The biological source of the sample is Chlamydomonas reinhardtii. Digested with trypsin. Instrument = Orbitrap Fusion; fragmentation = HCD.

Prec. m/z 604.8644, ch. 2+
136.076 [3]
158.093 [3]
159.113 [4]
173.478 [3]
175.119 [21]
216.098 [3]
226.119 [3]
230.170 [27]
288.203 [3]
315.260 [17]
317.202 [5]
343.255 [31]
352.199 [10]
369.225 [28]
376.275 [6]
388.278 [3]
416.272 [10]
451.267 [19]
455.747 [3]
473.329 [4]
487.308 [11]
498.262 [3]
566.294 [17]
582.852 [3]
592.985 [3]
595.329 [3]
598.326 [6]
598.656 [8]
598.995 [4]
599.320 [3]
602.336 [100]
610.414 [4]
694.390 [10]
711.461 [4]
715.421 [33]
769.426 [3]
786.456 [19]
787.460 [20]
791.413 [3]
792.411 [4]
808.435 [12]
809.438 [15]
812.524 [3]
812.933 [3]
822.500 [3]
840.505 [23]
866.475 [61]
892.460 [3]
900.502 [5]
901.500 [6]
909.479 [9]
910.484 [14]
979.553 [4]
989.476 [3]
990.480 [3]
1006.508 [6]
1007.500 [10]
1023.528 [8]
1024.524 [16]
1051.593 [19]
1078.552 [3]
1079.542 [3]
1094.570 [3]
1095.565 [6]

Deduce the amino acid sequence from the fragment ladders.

Converting the precursor at m/z 604.8644 (2+) to neutral mass gives 1207.714 Da.

y ions, from the C-terminus, starting at water plus a proton (19.018):
y1 175.119: +156.101 = R
y3 369.225: +194.106 = tentatively P + P
y5 599.320: +230.095 = possibly E + T, or M + V
y7 769.426: +170.106 = possibly A + V, or G + L/I
y8 866.475: +97.049 = P
Subtracting the last y ion from MH+: 342.25 = L/I with the terminal +229.16

We read the b series from the N-terminus, starting from a proton (1.007):
b1 343.255: +342.248 = L/I with the terminal +229.16
b 610.414: +267.159 = an unresolved gap
b 711.461: +101.047 = T
b 840.505: +129.044 = E
Gap from the last b ion to MH+ - H2O: 350.21 = an unresolved gap

Partial sequence: [+229.1629]-LP[170.106]TE[194.106]R. Any L could be I.

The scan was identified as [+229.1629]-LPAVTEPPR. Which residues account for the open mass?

170.106: AV, 170.106 by calculation
194.106: PP, 194.106 by calculation
Whole peptide: calculated 1207.713 Da, measured 1207.714.

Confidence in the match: 0.99
Peak identities:
ion	m/z
y1	175.119
y3	369.225
y5	599.320
y7	769.426
y8	866.475
b1	343.255
b4	610.414
b5	711.461
b6	840.505
y1-17	158.093
y3-17	352.199
b6-18	822.500
a1	315.260
whole tag	230.170